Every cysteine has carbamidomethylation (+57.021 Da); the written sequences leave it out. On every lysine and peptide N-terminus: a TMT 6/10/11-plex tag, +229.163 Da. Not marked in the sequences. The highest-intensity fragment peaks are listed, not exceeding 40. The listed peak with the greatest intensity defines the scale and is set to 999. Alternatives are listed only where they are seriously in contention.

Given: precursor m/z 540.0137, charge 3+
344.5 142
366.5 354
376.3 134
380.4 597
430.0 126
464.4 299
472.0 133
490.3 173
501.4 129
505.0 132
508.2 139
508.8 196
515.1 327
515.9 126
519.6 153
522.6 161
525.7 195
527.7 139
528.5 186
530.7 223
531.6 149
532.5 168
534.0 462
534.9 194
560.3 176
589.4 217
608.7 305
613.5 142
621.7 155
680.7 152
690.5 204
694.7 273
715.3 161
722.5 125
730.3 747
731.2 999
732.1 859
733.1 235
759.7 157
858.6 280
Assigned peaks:
y1	376.3
b4++	472.0
y2	490.3
b5++	515.1
precursor-H2O+++	534.0
y3	589.4
Candidate sequences: {"KQINSVNK": "50%", "QKIREEK": "45%"}
Another sequence also explains some of the peaks.
Observed mass: 1617.019 Da

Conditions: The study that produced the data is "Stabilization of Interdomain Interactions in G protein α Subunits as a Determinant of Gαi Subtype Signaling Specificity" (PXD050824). In terms of species, the sample is from Homo sapiens. enzyme=trypsin. The instrument was Orbitrap Fusion, and the fragmentation method was CID. Fragment tolerance: 0.5 m/z.